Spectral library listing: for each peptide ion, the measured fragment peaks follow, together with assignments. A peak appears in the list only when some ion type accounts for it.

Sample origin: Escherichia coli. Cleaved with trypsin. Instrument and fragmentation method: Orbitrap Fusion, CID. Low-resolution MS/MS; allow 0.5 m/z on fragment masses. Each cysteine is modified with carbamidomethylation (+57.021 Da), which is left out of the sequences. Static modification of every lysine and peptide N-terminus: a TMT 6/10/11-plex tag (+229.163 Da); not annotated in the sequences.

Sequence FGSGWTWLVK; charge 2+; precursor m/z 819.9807
<pre>
    {349.20, 5} (a1)
    {376.23, 70} (y1)
    {434.25, 9} (b2)
    {475.29, 42} (y2)
    {493.35, 7} (a3)
    {521.34, 15} (b3)
    {578.41, 24} (b4)
    {588.42, 36} (y3)
    {736.31, 33} (a5)
    {764.35, 46} (b5)
    {774.44, 53} (y4)
    {775.47, 6} (y4 isotope)
    {810.94, 41} (precursor-18^2)
    {837.41, 6} (a6)
    {847.40, 10} (b6-18)
    {865.41, 43} (b6)
    {866.57, 7} (b6 isotope)
    {875.53, 55} (y5)
    {876.48, 7} (y5 isotope)
    {1023.50, 13} (a7)
    {1033.51, 14} (b7-18)
    {1051.47, 46} (b7)
    {1052.35, 9} (b7 isotope)
    {1061.60, 18} (y6)
    {1118.61, 28} (y7)
    {1119.57, 5} (y7 isotope)
    {1136.54, 7} (a8)
    {1164.54, 86} (b8)
    {1165.52, 17} (b8 isotope)
    {1205.62, 16} (y8)
    {1235.60, 5} (a9)
    {1262.70, 57} (y9)
    {1263.62, 100} (b9)
</pre>
Assignment confidence: 99%

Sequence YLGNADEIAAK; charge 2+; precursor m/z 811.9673
<pre>
    {365.18, 12} (a1)
    {376.25, 23} (y1)
    {393.19, 36} (b1)
    {447.24, 27} (y2)
    {478.36, 7} (a2)
    {506.32, 26} (b2)
    {518.30, 40} (y3)
    {563.28, 12} (b3)
    {631.37, 27} (y4)
    {677.34, 25} (b4)
    {720.40, 5} (a5)
    {742.39, 13} (y5-18)
    {748.32, 17} (b5)
    {749.22, 5} (b5 isotope)
    {760.42, 76} (y5)
    {803.26, 71} (precursor-18^2)
    {857.52, 5} (y6-18)
    {863.38, 100} (b6)
    {864.56, 17} (b6 isotope)
    {875.53, 26} (y6)
    {876.43, 5} (y6 isotope)
    {946.50, 20} (y7)
    {947.41, 4} (y7 isotope)
    {964.47, 5} (a7)
    {992.45, 53} (b7)
    {993.41, 8} (b7 isotope)
    {1043.50, 6} (y8-17)
    {1060.64, 17} (y8)
    {1087.57, 6} (b8-18)
    {1105.55, 43} (b8)
    {1106.60, 5} (b8 isotope)
    {1117.57, 65} (y9)
    {1118.60, 8} (y9 isotope)
    {1176.55, 40} (b9)
    {1177.48, 7} (b9 isotope)
    {1230.63, 61} (y10)
    {1247.60, 31} (b10)
    {1248.49, 7} (b10 isotope)
</pre>
Assignment confidence: 99%

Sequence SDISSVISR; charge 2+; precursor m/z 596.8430
<pre>
    {175.00, 6} (y1)
    {245.12, 7} (y2-17)
    {317.12, 7} (b1)
    {358.22, 6} (y3-17)
    {414.21, 4} (b2-18)
    {432.21, 76} (b2)
    {474.20, 4} (y4)
    {545.38, 11} (b3)
    {561.26, 6} (y5)
    {587.86, 96} (precursor-18^2)
    {632.41, 8} (b4)
    {648.33, 16} (y6)
    {701.29, 17} (b5-18)
    {719.31, 21} (b5)
    {761.40, 100} (y7)
    {762.54, 14} (y7 isotope)
    {790.42, 8} (a6)
    {800.44, 17} (b6-18)
    {818.43, 49} (b6)
    {819.34, 5} (b6 isotope)
    {876.43, 14} (y8)
    {931.50, 40} (b7)
    {932.57, 5} (b7 isotope)
    {1000.54, 9} (b8-18)
    {1018.49, 25} (b8)
</pre>
Assignment confidence: 99%